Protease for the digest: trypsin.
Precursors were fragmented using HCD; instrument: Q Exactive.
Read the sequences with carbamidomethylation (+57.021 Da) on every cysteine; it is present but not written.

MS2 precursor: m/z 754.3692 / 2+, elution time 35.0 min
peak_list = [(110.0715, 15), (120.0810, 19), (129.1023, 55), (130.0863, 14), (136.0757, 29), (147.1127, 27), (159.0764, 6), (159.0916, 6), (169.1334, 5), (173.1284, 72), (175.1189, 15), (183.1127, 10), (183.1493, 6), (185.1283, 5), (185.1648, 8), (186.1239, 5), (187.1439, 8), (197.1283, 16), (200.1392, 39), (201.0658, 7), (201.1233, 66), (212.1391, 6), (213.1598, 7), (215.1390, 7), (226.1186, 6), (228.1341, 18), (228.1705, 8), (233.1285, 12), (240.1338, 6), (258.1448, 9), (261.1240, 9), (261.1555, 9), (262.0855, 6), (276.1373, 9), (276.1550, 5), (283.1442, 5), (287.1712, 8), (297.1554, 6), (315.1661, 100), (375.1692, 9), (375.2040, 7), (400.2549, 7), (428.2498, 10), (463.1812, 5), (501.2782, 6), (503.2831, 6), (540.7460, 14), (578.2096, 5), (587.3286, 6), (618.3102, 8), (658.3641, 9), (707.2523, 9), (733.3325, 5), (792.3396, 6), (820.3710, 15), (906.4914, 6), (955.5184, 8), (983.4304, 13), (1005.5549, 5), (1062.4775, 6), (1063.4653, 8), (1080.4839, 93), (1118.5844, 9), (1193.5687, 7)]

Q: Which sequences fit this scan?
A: {"SLNLPYSDDELNK": "very strong, 99%"}

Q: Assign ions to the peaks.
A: [(147.1127, "y1"), (261.1555, "y2"), (503.2831, "y4"), (618.3102, "y5"), (733.3325, "y6"), (820.3710, "y7"), (983.4304, "y8"), (1080.4839, "y9"), (540.7460, "y9++"), (1193.5687, "y10"), (201.1233, "b2"), (315.1661, "b3"), (428.2498, "b4"), (129.1023, "y1-H2O"), (130.0863, "y1-NH3"), (1062.4775, "y9-H2O"), (1063.4653, "y9-NH3"), (183.1127, "b2-H2O"), (297.1554, "b3-H2O"), (173.1284, "a2"), (287.1712, "a3"), (400.2549, "a4"), (200.1392, "int LN-CO"), (228.1341, "int LN"), (233.1285, "int PY-CO"), (261.1240, "int PY"), (463.1812, "int PYSD"), (578.2096, "int PYSDD"), (707.2523, "int PYSDDE"), (136.0757, "Imm-Y")]

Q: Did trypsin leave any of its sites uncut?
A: Count: 0.

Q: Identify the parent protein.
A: Mutator family transposase (Cst_c03830, L7VP39, Thermoclostridium stercorarium), residues 127 to 139; the same sequence is also encoded elsewhere (other genes: 2).